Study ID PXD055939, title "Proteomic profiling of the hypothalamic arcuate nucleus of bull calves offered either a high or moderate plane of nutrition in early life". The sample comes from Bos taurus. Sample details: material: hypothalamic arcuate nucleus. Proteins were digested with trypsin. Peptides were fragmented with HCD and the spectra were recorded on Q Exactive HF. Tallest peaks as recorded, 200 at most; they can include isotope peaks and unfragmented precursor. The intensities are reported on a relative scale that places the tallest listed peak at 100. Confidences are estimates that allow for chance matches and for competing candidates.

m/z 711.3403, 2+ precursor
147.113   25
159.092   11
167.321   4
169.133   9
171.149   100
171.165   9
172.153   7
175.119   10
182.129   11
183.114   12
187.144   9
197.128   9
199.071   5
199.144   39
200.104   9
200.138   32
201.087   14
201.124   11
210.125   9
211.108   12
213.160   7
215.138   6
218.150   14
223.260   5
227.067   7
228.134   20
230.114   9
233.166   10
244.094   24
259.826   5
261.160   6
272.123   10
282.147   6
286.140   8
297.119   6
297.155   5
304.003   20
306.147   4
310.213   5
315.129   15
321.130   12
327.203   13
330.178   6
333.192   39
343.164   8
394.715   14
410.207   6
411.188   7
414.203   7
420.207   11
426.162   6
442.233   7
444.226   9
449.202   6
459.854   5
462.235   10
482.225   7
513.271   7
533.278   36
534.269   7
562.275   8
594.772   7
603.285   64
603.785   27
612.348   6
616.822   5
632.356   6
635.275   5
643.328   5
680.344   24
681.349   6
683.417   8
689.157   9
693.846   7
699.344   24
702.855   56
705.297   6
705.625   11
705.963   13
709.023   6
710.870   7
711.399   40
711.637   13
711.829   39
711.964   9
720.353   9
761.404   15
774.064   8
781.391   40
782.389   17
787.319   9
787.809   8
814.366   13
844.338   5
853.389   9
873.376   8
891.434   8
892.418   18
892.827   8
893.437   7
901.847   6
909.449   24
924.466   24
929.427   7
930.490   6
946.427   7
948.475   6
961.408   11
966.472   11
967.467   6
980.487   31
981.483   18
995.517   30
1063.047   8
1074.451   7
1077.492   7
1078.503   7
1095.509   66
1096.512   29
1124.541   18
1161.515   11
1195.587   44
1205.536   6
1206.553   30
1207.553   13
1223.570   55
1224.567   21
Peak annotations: 175.119 [y1 +R] | 699.344 [y6] | 814.366 [y7 +D] | 961.408 [y8 +M(ox)] | 1161.515 [y10 +SL] | 261.160 [b2 +LF] | 330.178 [b3-H2O] | 233.166 [a2]
Rank 1: LFSLM(ox)DPNSPER
Probability: 0.90
Formula: C61H96N16O21S; Calculated monoisotopic mass: 1420.6657 Da; Precursor mass error: +0.3 ppm; Share of listed intensity explained: 5%; Bond coverage: 5 of 11; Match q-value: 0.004; Protein's organism: Bos taurus; Order not shown by the fragments: L1-F2, S3-L4, P7-E11
Further peaks fit a co-eluting peptide: VVQDAQTFAEWK, 2+, precursor 711.36. Ions: 147.113 [y1] | 199.144 [b2] | 327.203 [b3] | 333.192 [y2] | 442.233 [b4] | 462.235 [y3] | 680.344 [y5] | 781.391 [y6] | 909.449 [y7] | 980.487 [y8] | 1095.509 [y9] | 1223.570 [y10]